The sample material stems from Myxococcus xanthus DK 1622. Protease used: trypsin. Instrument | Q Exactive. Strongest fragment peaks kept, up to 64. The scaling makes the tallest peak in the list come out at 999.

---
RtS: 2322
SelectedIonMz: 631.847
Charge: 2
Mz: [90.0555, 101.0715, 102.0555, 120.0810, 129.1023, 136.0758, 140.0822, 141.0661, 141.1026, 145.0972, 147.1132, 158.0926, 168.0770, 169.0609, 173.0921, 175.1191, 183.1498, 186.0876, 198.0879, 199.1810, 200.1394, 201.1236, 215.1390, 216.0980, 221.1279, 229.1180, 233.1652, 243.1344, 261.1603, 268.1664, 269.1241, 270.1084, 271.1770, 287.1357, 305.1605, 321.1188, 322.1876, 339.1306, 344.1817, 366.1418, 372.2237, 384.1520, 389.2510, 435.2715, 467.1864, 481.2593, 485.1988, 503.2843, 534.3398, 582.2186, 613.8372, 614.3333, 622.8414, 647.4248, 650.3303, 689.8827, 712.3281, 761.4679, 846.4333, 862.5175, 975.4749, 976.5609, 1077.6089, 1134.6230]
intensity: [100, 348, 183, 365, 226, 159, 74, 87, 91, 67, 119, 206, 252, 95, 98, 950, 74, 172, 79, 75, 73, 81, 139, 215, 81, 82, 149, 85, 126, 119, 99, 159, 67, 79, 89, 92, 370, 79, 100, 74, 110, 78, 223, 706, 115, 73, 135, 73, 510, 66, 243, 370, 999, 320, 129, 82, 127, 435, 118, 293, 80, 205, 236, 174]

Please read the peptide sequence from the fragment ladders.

The precursor sits at m/z 631.847 with charge 2+, so the neutral mass is 1261.679 Da.

y fragments, read from the C-terminus, starting with one water and one proton (19.018):
y1 175.1191: +156.1013 = R
y2 322.1876: +147.0685 = F
y3 435.2715: +113.0839 = L/I
y4 534.3398: +99.0683 = V
y5 647.4248: +113.0850 = L/I
y6 761.4679: +114.0431 = N
y7 862.5175: +101.0496 = T
y8 976.5609: +114.0434 = N
y9 1077.6089: +101.0480 = T
y10 1134.6230: +57.0141 = G
What remains between the final y ion and the whole peptide (MH+)? 128.06 = Q

b series, N-terminal residue first, counted from a proton (1.007):
b2 186.0876: +185.0803 = tentatively A + N, or G + Q, order unknown
b3 287.1357: +101.0481 = T

The peptide assignment is QGTNTNLVLFR, for which the calculated mass is 1261.678 Da. Caveat: nothing in these steps tells L from I.

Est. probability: 99%
Peaks accounted for:
175.1191 → y1
322.1876 → y2
435.2715 → y3
534.3398 → y4
647.4248 → y5
761.4679 → y6
862.5175 → y7
976.5609 → y8
1077.6089 → y9
1134.6230 → y10
186.0876 → b2
287.1357 → b3
305.1605 → y2-NH3
168.0770 → b2-H2O
169.0609 → b2-NH3
269.1241 → b3-H2O
270.1084 → b3-NH3
384.1520 → b4-NH3
485.1988 → b5-NH3
712.3281 → b7-NH3
101.0715 → a1
158.0926 → a2
622.8414 → p-H2O 2+
198.0879 → TN-H2O internal
216.0980 → TN internal
233.1652 → LF-CO internal
261.1603 → LF internal
120.0810 → imm. F